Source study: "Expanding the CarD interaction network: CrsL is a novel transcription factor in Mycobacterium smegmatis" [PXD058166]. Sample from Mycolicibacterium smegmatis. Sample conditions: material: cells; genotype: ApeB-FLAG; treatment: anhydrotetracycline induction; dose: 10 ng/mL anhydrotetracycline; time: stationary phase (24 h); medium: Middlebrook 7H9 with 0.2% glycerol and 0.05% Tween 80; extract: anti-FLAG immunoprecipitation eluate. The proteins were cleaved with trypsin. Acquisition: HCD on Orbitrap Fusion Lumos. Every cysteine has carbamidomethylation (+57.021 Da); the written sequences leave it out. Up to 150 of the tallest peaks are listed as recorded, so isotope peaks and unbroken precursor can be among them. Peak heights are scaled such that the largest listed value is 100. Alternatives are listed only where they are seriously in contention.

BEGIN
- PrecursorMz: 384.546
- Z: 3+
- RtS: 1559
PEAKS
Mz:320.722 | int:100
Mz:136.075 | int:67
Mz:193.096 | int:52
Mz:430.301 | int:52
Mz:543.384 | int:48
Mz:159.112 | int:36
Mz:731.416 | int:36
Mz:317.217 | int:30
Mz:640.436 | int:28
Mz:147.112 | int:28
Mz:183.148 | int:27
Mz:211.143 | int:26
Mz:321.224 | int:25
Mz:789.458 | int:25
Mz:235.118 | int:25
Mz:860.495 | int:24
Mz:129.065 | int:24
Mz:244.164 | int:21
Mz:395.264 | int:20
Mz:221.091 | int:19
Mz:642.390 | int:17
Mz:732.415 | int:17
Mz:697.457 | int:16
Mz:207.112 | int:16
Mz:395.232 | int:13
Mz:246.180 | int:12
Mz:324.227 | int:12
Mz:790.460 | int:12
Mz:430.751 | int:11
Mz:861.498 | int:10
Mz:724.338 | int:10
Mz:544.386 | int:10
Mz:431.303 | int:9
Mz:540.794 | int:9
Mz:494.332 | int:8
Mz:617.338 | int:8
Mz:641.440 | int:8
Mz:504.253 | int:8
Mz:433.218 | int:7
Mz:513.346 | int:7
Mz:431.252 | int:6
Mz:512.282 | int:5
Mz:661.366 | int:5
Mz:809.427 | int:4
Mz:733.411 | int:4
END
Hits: {"AGYAFERIPK": "confident, 99%"}
Modified residues: none
Cleavages seen: 8 of 9
Taxon: Mycolicibacterium smegmatis
Observed mass: 1150.616 Da
Labelled peaks: 129.07 = b2, 136.08 = Y immonium, 147.11 = y1, 244.16 = y2, 395.23 = y6++, 430.75 = y7++, 431.25 = y7++ isotope, 433.22 = int FER, 504.25 = int AFER, 512.28 = y8++, 513.35 = y4, 540.79 = y9++, 642.39 = y5, 789.46 = y6, 790.46 = y6 isotope, 860.50 = y7, 861.50 = y7 isotope